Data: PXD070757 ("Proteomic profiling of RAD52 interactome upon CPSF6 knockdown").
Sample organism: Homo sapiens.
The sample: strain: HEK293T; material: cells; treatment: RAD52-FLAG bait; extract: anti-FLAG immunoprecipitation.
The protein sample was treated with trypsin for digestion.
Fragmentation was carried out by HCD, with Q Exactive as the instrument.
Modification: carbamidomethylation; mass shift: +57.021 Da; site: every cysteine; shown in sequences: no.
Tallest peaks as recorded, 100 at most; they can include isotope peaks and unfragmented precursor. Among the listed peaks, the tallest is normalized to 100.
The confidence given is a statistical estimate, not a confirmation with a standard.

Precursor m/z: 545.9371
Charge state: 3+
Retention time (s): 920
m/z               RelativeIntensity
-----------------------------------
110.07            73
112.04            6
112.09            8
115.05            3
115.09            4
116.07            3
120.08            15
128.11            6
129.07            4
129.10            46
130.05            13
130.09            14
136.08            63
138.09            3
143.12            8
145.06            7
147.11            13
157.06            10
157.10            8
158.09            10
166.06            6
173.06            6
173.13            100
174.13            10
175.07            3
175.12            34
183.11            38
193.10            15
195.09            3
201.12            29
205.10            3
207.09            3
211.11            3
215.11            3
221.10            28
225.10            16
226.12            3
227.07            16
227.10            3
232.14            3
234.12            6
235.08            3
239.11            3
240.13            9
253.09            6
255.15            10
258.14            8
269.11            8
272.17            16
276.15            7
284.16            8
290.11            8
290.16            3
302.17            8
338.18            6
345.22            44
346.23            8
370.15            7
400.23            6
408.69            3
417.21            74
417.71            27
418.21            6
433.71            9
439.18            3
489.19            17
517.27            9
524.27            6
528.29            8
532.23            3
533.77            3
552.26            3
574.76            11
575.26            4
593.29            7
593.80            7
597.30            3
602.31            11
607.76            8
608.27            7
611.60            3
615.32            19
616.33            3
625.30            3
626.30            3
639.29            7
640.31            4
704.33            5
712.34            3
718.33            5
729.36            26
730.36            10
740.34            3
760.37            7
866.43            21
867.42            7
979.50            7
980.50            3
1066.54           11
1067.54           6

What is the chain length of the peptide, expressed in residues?
A total of 14 residues.

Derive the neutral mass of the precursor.
Neutral mass: 1634.789 Da; formula: (m/z − 1.00728) × 3.

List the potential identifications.
SLTMHSIHNSQQPR
Confidence in the match: 99%
Other candidates: none found

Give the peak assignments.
{"110.07": "immonium H", "112.09": "immonium R-NH3", "158.09": "y1-NH3+", "173.13": "a2+", "174.13": "a2+ 13C", "175.12": "y1+", "183.11": "b2-H2O+", "201.12": "b2+", "207.09": "int. HS-H2O", "225.10": "int. HS", "226.12": "int. QP", "255.15": "y2-NH3+", "269.11": "int. MH", "272.17": "y2+", "284.16": "b3-H2O+", "302.17": "b3+", "338.18": "int. HSI", "370.15": "int. TMH", "400.23": "y3+", "433.71": "y7++", "528.29": "y4+", "533.77": "y9++", "552.26": "b5-H2O+", "593.29": "y10-H2O++", "593.80": "y10-NH3++", "602.31": "y10++", "615.32": "y5+", "616.33": "y5+ 13C", "639.29": "b6-H2O+", "712.34": "y6-NH3+", "729.36": "y6+", "730.36": "y6+ 13C", "866.43": "y7+", "979.50": "y8+", "980.50": "y8+ 13C", "1066.54": "y9+"}

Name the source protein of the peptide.
Spermatogenesis-associated serine-rich protein 2 (SPATS2, Q86XZ4), residues 190 to 203.

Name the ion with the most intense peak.
The signal at m/z 173.13 corresponds to a2+, namely the first 2 residues (SL), charge 1+, minus CO.

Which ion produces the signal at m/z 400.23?
Peak at m/z 400.23, assigned y3+: the last 3 residues (QPR), charge 1+.

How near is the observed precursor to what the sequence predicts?
Using the theoretical m/z of 545.9389, one obtains an error of -3.2 ppm.